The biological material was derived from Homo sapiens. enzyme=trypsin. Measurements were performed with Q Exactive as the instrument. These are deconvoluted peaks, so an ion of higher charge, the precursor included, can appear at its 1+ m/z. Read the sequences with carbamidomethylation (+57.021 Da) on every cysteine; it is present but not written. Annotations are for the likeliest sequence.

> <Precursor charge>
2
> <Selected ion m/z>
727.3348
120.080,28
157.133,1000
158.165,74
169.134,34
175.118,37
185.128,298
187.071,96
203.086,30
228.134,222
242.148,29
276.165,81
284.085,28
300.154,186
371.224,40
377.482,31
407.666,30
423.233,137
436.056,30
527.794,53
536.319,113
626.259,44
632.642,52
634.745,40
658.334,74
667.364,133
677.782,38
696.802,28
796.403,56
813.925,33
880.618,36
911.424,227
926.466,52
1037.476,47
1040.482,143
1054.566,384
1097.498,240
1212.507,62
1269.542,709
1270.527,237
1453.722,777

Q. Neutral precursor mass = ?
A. M = (m/z − 1.00728) × 2 = 1452.655 Da.

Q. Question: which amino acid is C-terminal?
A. Arginine, written R.

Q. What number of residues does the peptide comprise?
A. Its length is 13 residues.

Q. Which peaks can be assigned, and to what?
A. {"imm F": 120.08, "a2": 157.13, "y1": 175.12, "b2": 185.13, "int(GE)": 187.07, "b3": 242.15, "y2": 276.17, "y3": 423.23, "y4": 536.32, "y11-H2O^2": 626.26, "y5": 667.36, "y6": 796.40, "y7": 911.42, "y8": 1040.48, "y9": 1097.50, "y10": 1212.51, "y11": 1269.54}

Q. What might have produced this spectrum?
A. AIGDGEDEMLFTR - 99%

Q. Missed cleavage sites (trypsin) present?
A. No.